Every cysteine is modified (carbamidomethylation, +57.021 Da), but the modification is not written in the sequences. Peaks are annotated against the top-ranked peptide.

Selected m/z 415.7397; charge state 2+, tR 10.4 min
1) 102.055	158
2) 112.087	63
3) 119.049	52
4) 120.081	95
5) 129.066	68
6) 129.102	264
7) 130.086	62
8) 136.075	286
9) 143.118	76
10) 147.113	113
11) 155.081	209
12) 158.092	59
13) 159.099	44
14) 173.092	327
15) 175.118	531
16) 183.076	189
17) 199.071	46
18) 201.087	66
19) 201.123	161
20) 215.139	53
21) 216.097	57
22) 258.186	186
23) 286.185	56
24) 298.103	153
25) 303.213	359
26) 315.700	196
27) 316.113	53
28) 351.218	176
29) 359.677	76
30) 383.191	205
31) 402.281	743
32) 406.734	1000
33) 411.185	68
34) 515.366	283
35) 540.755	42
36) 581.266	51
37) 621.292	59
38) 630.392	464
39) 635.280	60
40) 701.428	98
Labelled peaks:
406.734	precursor-18(2+)
402.281	y3
175.118	y1
630.392	y5
303.213	y2
173.092	a2
515.366	y4
315.700	y5(2+)
183.076	b2-18
258.186	y4(2+)
351.218	y6(2+)
102.055	a1
298.103	b3-18
701.428	y6
411.185	b4-18
201.087	b2
112.087	immonium R-17
158.092	y1-17
286.185	y2-17
316.113	b3
Call: EADIVKR (0.99)
Precursor mass error: -1.1 ppm
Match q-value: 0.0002
Organism: Marchantia polymorpha
Observed mass: 829.465 Da
Residues the ladder does not order: none

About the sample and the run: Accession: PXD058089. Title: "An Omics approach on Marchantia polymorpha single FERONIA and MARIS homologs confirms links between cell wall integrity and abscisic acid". Biological source: Marchantia polymorpha. Experimental condition: run type: fraction series; material: thallus with rhizoids; pooled conditions: Tak-1, Tak-2, Mpfer-1, Mpmri-1; extract: strong cation exchange fractionation; fraction: SCX fraction 7. Peptides were generated by digestion with trypsin. Acquisition details: instrument Q Exactive Plus, fragmentation HCD.